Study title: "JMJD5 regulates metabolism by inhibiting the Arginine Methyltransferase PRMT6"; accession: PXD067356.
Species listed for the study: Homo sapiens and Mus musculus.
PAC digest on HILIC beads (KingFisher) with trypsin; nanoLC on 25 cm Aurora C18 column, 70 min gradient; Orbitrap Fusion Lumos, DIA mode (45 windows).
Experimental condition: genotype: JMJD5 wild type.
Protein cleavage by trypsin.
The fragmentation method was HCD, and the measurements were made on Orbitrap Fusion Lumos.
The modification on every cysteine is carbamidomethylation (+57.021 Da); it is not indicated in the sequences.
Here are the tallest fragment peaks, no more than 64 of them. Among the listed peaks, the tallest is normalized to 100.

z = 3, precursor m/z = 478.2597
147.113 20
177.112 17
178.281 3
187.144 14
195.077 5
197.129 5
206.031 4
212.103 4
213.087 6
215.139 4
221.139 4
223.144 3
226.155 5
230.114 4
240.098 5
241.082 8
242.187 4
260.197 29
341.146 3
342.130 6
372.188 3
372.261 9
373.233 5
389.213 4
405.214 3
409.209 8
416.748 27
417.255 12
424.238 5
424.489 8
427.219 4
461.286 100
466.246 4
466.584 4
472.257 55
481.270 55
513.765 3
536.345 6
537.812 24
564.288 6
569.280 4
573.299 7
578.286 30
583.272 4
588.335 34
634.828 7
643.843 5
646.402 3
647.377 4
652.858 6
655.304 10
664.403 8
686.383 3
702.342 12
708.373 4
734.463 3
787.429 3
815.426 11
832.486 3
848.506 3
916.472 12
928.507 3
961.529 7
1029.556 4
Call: QETIESRLSELK (prob. 0.99)
Formula: C60H105N17O23 | Monoisotopic mass: 1431.7569 Da | Share of listed intensity explained: 53% | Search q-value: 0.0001
Peak assignments:
472.257  precursor-H2O^3
481.270  y8^2
588.335  y10^2
578.286  b10-H2O^2
260.197  y2
416.748  y7^2
537.812  y9^2
147.113  y1
187.144  TI-CO internal
241.082  b2-NH3
634.828  b11-H2O^2
961.529  y8
652.858  y11^2
342.130  b3-NH3
373.233  y6^2
197.129  TI-H2O internal
240.098  b2-H2O
230.114  a2
583.272  b5-H2O
215.139  TI internal
242.187  y2-H2O
832.486  y7
513.765  b9-H2O^2
341.146  b3-H2O